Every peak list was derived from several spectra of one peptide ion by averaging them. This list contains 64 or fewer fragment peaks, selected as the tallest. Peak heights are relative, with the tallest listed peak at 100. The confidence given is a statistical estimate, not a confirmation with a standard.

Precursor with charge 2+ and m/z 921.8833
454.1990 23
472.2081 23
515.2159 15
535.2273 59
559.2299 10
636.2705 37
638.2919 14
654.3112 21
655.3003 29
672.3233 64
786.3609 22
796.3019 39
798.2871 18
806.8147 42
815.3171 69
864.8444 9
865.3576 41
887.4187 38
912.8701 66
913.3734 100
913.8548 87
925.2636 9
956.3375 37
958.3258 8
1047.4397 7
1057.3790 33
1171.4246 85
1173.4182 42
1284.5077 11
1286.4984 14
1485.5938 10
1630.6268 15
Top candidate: NVGSNSINTC(+57.02)C(+57.02)TGDESK
Estimated confidence: 0.99
Chemical formula: C69H115N23O32S2
Theoretical neutral mass: 1841.7520 Da
Bonds covered: 11 of 16
Assigned peaks:
454.1990 23 b5-18
472.2081 23 b5
515.2159 15 ?
535.2273 59 y5
559.2299 10 b6
636.2705 37 y6
638.2919 14 ?
654.3112 21 b7-18
655.3003 29 b7-17
672.3233 64 b7
786.3609 22 b8
796.3019 39 y7
798.2871 18 ?
806.8147 42 y15-17^2
815.3171 69 y15^2
864.8444 9 y16^2
865.3576 41 ?
887.4187 38 b9
912.8701 66 p-18^2
913.3734 100 p-17^2
913.8548 87 ?
925.2636 9 ?
956.3375 37 y8
958.3258 8 ?
1047.4397 7 b10
1057.3790 33 y9
1171.4246 85 y10
1173.4182 42 ?
1284.5077 11 y11
1286.4984 14 ?
1485.5938 10 y13
1630.6268 15 ?

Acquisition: Species sampled: Zea mays. Peptides were fragmented with CID.